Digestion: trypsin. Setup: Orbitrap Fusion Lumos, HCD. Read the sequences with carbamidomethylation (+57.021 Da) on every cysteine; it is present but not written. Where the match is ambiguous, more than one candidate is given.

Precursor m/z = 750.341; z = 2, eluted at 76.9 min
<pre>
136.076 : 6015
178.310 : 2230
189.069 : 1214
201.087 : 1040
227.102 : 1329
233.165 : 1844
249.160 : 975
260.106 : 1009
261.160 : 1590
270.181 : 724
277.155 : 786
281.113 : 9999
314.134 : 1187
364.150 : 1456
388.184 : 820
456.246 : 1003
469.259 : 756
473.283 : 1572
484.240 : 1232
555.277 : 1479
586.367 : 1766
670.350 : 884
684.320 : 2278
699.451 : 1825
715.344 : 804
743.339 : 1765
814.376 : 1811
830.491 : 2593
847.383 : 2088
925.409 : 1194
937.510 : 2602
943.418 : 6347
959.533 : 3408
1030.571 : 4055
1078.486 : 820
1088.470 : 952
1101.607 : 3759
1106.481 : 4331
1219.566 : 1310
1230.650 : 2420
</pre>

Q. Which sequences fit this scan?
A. MGAPESGLAEYLFD, 99%

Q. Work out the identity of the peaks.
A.
y2: 281.113
b10: 943.418
imm(Y): 136.076
b11: 1106.481
internal-LF-CO: 233.165
b9: 814.376
b8: 743.339
internal-LF: 261.160
internal-PESGLA: 555.277
internal-AEY: 364.150
internal-PE: 227.102
b12: 1219.566
internal-PESGL: 484.240
b2: 189.069
b10-H2O: 925.409
internal-PES: 314.134
internal-AE: 201.087
b3: 260.106
internal-YL-CO: 249.160
b11-H2O: 1088.470
a11: 1078.486
a8: 715.344
internal-YL: 277.155

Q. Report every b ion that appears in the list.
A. b2, b3, b8, b9, b10, b11 and b12.

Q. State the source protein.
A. Ferritin heavy chain (FTH1, P02794), residues 159 to 172.